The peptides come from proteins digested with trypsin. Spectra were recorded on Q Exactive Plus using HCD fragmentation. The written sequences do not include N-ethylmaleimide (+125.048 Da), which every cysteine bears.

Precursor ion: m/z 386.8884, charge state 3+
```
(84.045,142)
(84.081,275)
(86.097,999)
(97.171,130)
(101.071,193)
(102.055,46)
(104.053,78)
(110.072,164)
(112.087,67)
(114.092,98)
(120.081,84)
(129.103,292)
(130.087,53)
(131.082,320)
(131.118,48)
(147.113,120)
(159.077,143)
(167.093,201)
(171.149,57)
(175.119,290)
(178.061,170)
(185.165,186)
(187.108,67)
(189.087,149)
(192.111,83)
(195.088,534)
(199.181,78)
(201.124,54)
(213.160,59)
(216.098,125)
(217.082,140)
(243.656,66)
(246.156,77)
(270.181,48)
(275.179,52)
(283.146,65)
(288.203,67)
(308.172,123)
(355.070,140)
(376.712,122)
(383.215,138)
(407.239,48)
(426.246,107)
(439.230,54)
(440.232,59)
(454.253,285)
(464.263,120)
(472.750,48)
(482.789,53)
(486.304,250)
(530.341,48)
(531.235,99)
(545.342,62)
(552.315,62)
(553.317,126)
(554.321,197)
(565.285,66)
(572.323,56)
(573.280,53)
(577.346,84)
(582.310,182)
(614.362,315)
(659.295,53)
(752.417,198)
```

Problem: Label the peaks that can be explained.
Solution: 175.119 = y1+ +R | 246.156 = y2+ +A | 383.215 = y3+ +H | 192.111 = y3++ | 454.253 = y4+ +A | 582.310 = y5+ +Q | 752.417 = y7+ +GL | 376.712 = y7++ | 426.246 = y8++ +V | 482.789 = y9++ +I | 195.088 = b2+ +GH | 308.172 = b3+ +I | 407.239 = b4+ +V | 464.263 = b5+ +G | 577.346 = b6+ +L | 565.285 = y5-NH3+ | 283.146 = y5-NH3++ | 167.093 = a2+ | 185.165 = int IV-CO | 213.160 = int IV | 270.181 = int IVG | 84.045 = imm Q-NH3 | 86.097 = imm L/I | 101.071 = imm Q | 110.072 = imm H | 112.087 = imm R-NH3

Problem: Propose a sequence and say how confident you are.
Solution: GHIVGLQAHAR [99%]

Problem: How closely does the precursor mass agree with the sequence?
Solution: theoretical_mz=386.8879; error=+1.4 ppm.

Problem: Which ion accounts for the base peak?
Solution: m/z 86.097 is identified as imm L/I, representing the immonium ion of leucine or isoleucine.

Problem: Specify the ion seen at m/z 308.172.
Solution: For m/z 308.172, the assignment is b3+: the first 3 residues (GHI), charge 1+.